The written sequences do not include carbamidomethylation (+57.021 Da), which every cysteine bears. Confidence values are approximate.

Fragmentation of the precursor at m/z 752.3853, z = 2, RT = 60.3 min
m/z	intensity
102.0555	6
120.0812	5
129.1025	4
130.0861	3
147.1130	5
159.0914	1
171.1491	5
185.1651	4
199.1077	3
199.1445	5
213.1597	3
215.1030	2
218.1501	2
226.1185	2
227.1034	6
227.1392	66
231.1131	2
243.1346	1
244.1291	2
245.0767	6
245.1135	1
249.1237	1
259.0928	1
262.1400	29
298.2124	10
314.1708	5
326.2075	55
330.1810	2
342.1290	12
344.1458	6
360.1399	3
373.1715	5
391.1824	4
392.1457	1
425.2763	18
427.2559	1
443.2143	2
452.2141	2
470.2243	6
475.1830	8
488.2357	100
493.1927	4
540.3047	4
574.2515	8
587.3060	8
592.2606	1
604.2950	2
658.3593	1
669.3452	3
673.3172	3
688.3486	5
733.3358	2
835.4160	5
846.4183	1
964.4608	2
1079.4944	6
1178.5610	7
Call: [Acetyl]-ALVVDEFTVPEDK [firm]
Modifications: acetylation on the N-terminus; Chemical formula: C68H106N14O24; Intensity explained: 90%; Cleavages seen: 11 of 12; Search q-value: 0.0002; Precursor neutral mass: 1502.756 Da; Residues whose order the peaks leave open: A1-L2
Explained peaks:
102.0555	6	immonium E
120.0812	5	immonium F
129.1025	4	y1-H2O
130.0861	3	y1-NH3
147.1130	5	y1
159.0914	1	?
171.1491	5	?
185.1651	4	int LV-CO
199.1077	3	int PE-CO
199.1445	5	a2
213.1597	3	int LV
215.1030	2	int VD
218.1501	2	?
226.1185	2	?
227.1034	6	int PE
227.1392	66	b2
231.1131	2	int FT-H2O
243.1346	1	?
244.1291	2	y2-H2O
245.0767	6	int DE
245.1135	1	y2-NH3
249.1237	1	int FT
259.0928	1	?
262.1400	29	y2
298.2124	10	a3
314.1708	5	int VVD
326.2075	55	b3
330.1810	2	?
342.1290	12	int PED
344.1458	6	int VDE
360.1399	3	?
373.1715	5	y3-H2O
391.1824	4	y3
392.1457	1	int DEF
425.2763	18	b4
427.2559	1	int LVVD
443.2143	2	int VVDE
452.2141	2	?
470.2243	6	y4-H2O
475.1830	8	?
488.2357	100	y4
493.1927	4	int DEFT
540.3047	4	b5
574.2515	8	?
587.3060	8	y5
592.2606	1	?
604.2950	2	?
658.3593	1	?
669.3452	3	b6
673.3172	3	?
688.3486	5	y6
733.3358	2	?
835.4160	5	y7
846.4183	1	?
964.4608	2	y8
1079.4944	6	y9
1178.5610	7	y10

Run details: Species: Macrostomum lignano. Experimental condition: strain: DV1; material: tail tissue; extract: deglycosylated. Proteolytic enzyme: trypsin. The peptide ions were fragmented by HCD; the mass spectrometer was Q Exactive.